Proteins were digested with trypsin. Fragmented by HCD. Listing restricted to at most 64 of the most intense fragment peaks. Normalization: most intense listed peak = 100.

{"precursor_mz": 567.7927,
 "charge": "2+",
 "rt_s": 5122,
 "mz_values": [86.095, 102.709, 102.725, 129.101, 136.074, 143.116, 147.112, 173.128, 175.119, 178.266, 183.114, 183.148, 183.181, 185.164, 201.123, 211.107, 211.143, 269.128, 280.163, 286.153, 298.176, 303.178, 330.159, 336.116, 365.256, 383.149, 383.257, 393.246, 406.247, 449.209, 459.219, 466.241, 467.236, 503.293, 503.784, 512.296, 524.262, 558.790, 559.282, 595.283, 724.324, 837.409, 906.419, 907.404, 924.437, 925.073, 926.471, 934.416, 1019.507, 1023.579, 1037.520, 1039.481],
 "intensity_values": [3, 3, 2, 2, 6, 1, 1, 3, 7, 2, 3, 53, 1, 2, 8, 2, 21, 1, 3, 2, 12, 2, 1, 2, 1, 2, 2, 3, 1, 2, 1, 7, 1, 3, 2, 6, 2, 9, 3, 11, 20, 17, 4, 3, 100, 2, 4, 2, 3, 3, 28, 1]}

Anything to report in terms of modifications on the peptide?
No.

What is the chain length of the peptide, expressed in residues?
Number of residues: 9.

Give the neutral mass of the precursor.
Taking the proton mass 1.00728 off the m/z and then multiplying by 2 gives 1133.571 Da.

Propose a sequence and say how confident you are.
PLSLEEYQR
Est. probability: 0.99

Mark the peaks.
imm. L/I = 86.095 | imm. Y = 136.074 | int LS-CO = 173.128 | y1 = 175.119 | int LS-H2O = 183.114 | a2 = 183.148 | int LS = 201.123 | b2 = 211.143 | b3-H2O = 280.163 | y2-NH3 = 286.153 | b3 = 298.176 | y2 = 303.178 | b4-H2O = 393.246 | y3-NH3 = 449.209 | y3 = 466.241 | p-H2O^2 = 558.790 | p-NH3^2 = 559.282 | y4 = 595.283 | y5 = 724.324 | y6 = 837.409 | y7-H2O = 906.419 | y7-NH3 = 907.404 | y7 = 924.437 | y8-H2O = 1019.507 | y8 = 1037.520

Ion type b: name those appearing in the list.
b2 and b3.

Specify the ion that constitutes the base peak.
At m/z 924.437 the ion is y7, which denotes the last 7 residues (SLEEYQR), charge 1+.

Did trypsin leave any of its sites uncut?
No, none.

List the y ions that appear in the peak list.
y1, y2, y3, y4, y5, y6, y7 and y8.